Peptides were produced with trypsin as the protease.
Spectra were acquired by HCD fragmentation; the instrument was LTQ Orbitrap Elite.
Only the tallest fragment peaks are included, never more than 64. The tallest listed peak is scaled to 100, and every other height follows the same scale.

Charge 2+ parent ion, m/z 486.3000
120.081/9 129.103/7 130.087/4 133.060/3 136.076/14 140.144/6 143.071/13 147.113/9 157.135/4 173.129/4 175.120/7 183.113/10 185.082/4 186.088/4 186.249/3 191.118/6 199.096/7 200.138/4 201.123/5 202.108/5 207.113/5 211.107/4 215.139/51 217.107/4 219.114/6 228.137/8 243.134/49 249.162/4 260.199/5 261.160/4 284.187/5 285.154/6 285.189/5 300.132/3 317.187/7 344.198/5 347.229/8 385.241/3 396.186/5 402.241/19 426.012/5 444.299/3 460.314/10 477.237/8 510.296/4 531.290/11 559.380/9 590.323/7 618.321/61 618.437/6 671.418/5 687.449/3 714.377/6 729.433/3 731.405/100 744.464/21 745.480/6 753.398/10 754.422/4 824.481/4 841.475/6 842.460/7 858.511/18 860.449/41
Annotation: y1+ +K at 147.113, y2+ +I at 260.199, y3+ +S at 347.229, y4+ +I at 460.314, y5+ +V at 559.380, y6+ +Q at 687.449, y7+ +G at 744.464, y8+ +N at 858.511, b2+ +LN at 228.137, b3+ +G at 285.154, y1-H2O+ at 129.103, y1-NH3+ at 130.087, y8-NH3+ at 841.475, b2-NH3+ at 211.107, b4-NH3+ at 396.186, a2+ at 200.138
Assignment: LNGQVISIK
Estimated probability: 0.99
Calculated mass: 970.5811 Da
Precursor error: +4.4 ppm
Matched intensity: 18%
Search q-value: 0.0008